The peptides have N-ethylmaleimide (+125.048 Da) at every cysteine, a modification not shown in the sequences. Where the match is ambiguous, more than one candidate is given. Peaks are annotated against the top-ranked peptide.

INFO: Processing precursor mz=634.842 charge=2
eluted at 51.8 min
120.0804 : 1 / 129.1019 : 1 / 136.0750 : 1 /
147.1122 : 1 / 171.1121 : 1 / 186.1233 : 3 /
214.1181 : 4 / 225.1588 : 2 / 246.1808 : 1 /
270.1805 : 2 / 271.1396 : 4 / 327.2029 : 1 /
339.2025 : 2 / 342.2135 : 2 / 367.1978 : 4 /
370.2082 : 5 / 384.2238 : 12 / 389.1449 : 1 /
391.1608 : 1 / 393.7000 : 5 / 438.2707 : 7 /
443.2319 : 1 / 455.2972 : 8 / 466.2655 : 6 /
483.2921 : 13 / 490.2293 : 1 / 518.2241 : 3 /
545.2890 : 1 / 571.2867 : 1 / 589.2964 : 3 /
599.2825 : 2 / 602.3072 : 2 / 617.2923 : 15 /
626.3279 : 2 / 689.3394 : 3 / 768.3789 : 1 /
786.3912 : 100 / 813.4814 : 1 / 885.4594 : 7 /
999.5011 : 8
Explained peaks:
545.29 → y5
602.31 → y6 +G
689.34 → y7 +S
786.39 → y8 +P
393.70 → y8++
885.46 → y9 +V
443.23 → y9++
999.50 → y10 +N
171.11 → b2 +LG
270.18 → b3 +V
384.22 → b4 +N
483.29 → b5 +V
768.38 → y8-H2O
367.20 → b4-NH3
466.27 → b5-NH3
455.30 → a5
626.33 → prec-NH3++
186.12 → int VN-CO
214.12 → int VN
271.14 → int GVN
370.21 → int GVNV
First choice: LGVNVPSGPAAMR (prob. 0.99)
Modified residues: none; Molecular formula: C54H93N17O16S; Theoretical neutral mass: 1267.6707 Da; Share of listed intensity explained: 79%; Bond coverage: 7 of 12; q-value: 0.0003; Neutral mass: 1267.669 Da; Residues whose order the peaks leave open: L1-G2, P9-R13

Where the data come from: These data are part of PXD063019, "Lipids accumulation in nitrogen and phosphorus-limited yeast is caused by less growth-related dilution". The study's record names Yarrowia lipolytica and Rhodotorula toruloides. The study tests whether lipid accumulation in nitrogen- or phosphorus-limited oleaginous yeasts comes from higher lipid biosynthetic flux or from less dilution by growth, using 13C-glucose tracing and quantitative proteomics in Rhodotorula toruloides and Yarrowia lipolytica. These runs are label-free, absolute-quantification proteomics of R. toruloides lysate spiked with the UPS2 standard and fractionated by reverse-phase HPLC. Conditions of this sample: strain: IFO0880; material: cells; method: label-free data-dependent acquisition, Orbitrap Fusion Lumos. enzyme=trypsin. Spectra were acquired by HCD fragmentation.